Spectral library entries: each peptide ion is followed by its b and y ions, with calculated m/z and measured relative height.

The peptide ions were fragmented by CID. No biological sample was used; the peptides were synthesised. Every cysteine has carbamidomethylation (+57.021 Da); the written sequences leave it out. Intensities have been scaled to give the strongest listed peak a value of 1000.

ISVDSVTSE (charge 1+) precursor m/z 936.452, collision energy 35
pk 300.192 89 b3
pk 336.140 489 y3
pk 415.219 311 b4
pk 435.209 222 y4
pk 502.251 244 b5
pk 522.241 200 y5
pk 601.319 1000 b6
pk 637.268 311 y6
pk 702.367 422 b7
pk 736.336 556 y7
pk 789.399 467 b8
pk 823.368 111 y8

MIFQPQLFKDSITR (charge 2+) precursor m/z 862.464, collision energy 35
pk 245.132 10 b2
pk 276.167 60 y2
pk 389.251 20 y3
pk 392.200 50 b3
pk 476.283 150 y4
pk 520.259 30 b4
pk 554.311 10 y9 2+
pk 591.310 70 y5
pk 602.838 350 y10 2+
pk 617.312 10 b5
pk 666.867 30 y11 2+
pk 719.405 90 y6
pk 724.884 20 b12 2+
pk 740.401 420 y12 2+
pk 745.370 40 b6
pk 775.408 20 b13 2+
pk 796.943 90 y13 2+
pk 866.473 50 y7
pk 979.557 60 y8
pk 1005.523 40 b8
pk 1107.616 50 y9
pk 1204.668 1000 y10
pk 1248.645 130 b10
pk 1332.727 50 y11
pk 1335.677 20 b11
pk 1448.761 10 b12
pk 1479.795 50 y12
pk 1549.808 10 b13

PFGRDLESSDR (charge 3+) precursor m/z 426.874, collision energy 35
pk 175.119 50 y1
pk 232.609 10 y4 2+
pk 245.128 40 b2
pk 287.143 90 b5 2+
pk 290.146 10 y2
pk 343.685 20 b6 2+
pk 377.178 40 y3
pk 408.206 130 b7 2+
pk 451.722 20 b8 2+
pk 464.210 130 y4
pk 517.747 710 y9 2+
pk 552.751 120 b10 2+
pk 573.278 10 b5
pk 591.281 1000 y10 2+
pk 593.253 30 y5
pk 686.362 10 b6
pk 706.337 40 y6
pk 815.405 10 b7

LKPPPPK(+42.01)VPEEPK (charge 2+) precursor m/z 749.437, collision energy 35
pk 531.795 70 y9 2+
pk 580.322 10 y10 2+
pk 628.848 1000 y11 2+
pk 1062.583 10 y9
pk 1159.636 20 y10
pk 1254.709 10 b11
pk 1256.688 30 y11

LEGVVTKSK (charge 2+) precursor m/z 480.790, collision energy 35
pk 234.145 38 y2
pk 243.134 302 b2
pk 300.155 76 b3
pk 359.727 189 y7 2+
pk 362.240 38 y3
pk 399.224 94 b4
pk 424.248 132 y8 2+
pk 463.287 302 y4
pk 498.292 38 b5
pk 562.356 490 y5
pk 661.424 57 y6
pk 718.446 1000 y7
pk 814.467 57 b8
pk 847.488 76 y8

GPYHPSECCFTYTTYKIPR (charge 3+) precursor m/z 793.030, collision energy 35
pk 272.172 50 y2
pk 318.145 20 b3
pk 385.256 40 y3
pk 389.235 20 y6 2+
pk 439.758 10 y7 2+
pk 455.204 120 b4
pk 513.351 50 y4
pk 521.290 30 y8 2+
pk 552.257 10 b5
pk 571.814 20 y9 2+
pk 618.234 20 b10 2+
pk 645.348 20 y10 2+
pk 668.758 20 b11 2+
pk 676.414 80 y5
pk 725.363 20 y11 2+
pk 750.290 40 b12 2+
pk 768.331 40 b7
pk 777.462 110 y6
pk 805.379 20 y12 2+
pk 869.900 30 y13 2+
pk 878.509 100 y7
pk 913.416 60 y14 2+
pk 928.362 20 b8
pk 932.869 10 b15 2+
pk 961.942 1000 y15 2+
pk 1030.472 110 y16 2+
pk 1041.573 80 y8
pk 1053.458 70 b17 2+
pk 1088.392 10 b9
pk 1112.004 40 y17 2+
pk 1142.620 40 y9
pk 1235.461 20 b10
pk 1289.689 10 y10
pk 1336.509 20 b11

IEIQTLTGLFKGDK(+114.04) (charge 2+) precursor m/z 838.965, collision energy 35
pk 243.134 70 b2
pk 261.156 120 y1
pk 356.218 70 b3
pk 376.183 50 y2
pk 433.204 190 y3
pk 439.740 120 y7 2+
pk 484.277 60 b4
pk 490.264 10 y8 2+
pk 561.299 310 y4
pk 585.324 110 b5
pk 597.330 50 y10 2+
pk 622.866 120 b11 2+
pk 651.377 30 b12 2+
pk 661.359 100 y11 2+
pk 698.408 120 b6
pk 708.367 750 y5
pk 717.901 610 y12 2+
pk 782.422 640 y13 2+
pk 799.456 100 b7
pk 821.452 450 y6
pk 856.477 70 b8
pk 878.473 780 y7
pk 969.562 120 b9
pk 979.521 1000 y8
pk 1092.605 320 y9
pk 1116.630 120 b10
pk 1193.652 390 y10
pk 1244.725 50 b11
pk 1301.746 40 b12
pk 1321.711 110 y11
pk 1416.773 280 b13
pk 1434.795 100 y12

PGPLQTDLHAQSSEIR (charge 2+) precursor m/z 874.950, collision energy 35
pk 288.203 156 y2
pk 365.218 89 b4
pk 417.246 44 y3
pk 464.236 44 y8 2+
pk 480.251 89 b9 2+
pk 493.277 178 b5
pk 504.278 111 y4
pk 515.769 67 b10 2+
pk 520.778 22 y9 2+
pk 578.291 44 y10 2+
pk 579.799 67 b11 2+
pk 591.310 289 y5
pk 594.325 111 b6
pk 623.315 67 b12 2+
pk 628.815 89 y11 2+
pk 666.831 67 b13 2+
pk 692.844 178 y12 2+
pk 709.352 689 b7
pk 719.368 289 y6
pk 731.352 178 b14 2+
pk 749.386 111 y13 2+
pk 787.894 200 b15 2+
pk 790.405 800 y7
pk 797.913 733 y14 2+
pk 822.436 133 b8
pk 826.424 444 y15 2+
pk 927.464 755 y8
pk 959.495 533 b9
pk 1030.532 267 b10
pk 1040.548 1000 y9
pk 1155.575 444 y10
pk 1158.590 267 b11
pk 1245.622 111 b12
pk 1256.623 755 y11
pk 1332.654 67 b13
pk 1384.682 333 y12
pk 1461.697 355 b14
pk 1497.766 22 y13
pk 1574.781 111 b15

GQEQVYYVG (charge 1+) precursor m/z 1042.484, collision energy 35
pk 542.257 30 b5
pk 705.320 80 b6
pk 868.384 300 b7
pk 967.452 1000 b8

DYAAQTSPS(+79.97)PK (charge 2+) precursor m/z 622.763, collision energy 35
pk 244.166 50 y2
pk 279.098 280 b2
pk 348.652 10 y6 2+
pk 350.135 360 b3
pk 411.164 60 y3
pk 412.681 70 y7 2+
pk 421.172 220 b4
pk 448.200 40 y8 2+
pk 483.718 250 y9 2+
pk 508.217 40 y4
pk 549.230 170 b5
pk 565.250 1000 y10 2+
pk 595.249 260 y5
pk 650.278 110 b6
pk 696.296 380 y6
pk 737.310 40 b7
pk 824.355 90 y7
pk 834.363 30 b8
pk 895.392 410 y8
pk 966.429 340 y9
pk 1001.361 20 b9
pk 1098.414 10 b10

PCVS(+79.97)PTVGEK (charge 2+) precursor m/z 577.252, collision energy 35
pk 258.091 60 b2
pk 333.177 60 y3
pk 357.159 30 b3
pk 432.245 20 y4
pk 524.157 10 b4
pk 528.725 1000 y9 2+
pk 533.293 10 y5
pk 630.346 140 y6
pk 797.344 40 y7
pk 896.412 40 y8

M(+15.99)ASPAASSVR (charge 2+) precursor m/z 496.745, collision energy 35
pk 175.119 10 y1
pk 219.080 480 b2
pk 274.187 10 y2
pk 306.112 260 b3
pk 344.193 40 y7 2+
pk 361.219 40 y3
pk 387.709 80 y8 2+
pk 423.227 10 y9 2+
pk 448.251 100 y4
pk 474.202 60 b5
pk 519.289 60 y5
pk 545.239 30 b6
pk 590.326 20 y6
pk 632.271 20 b7
pk 687.378 1000 y7
pk 774.410 270 y8
pk 845.448 20 y9

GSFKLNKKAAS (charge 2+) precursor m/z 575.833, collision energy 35
pk 376.219 60 y4
pk 420.224 20 b4
pk 430.272 70 y8 2+
pk 452.274 120 b8 2+
pk 487.793 410 b9 2+
pk 503.806 80 y9 2+
pk 504.314 80 y5
pk 523.311 1000 b10 2+
pk 533.308 70 b5
pk 547.322 50 y10 2+
pk 618.357 90 y6
pk 647.351 40 b6
pk 731.441 170 y7
pk 775.446 70 b7
pk 859.536 30 y8
pk 903.541 50 b8
pk 974.578 20 b9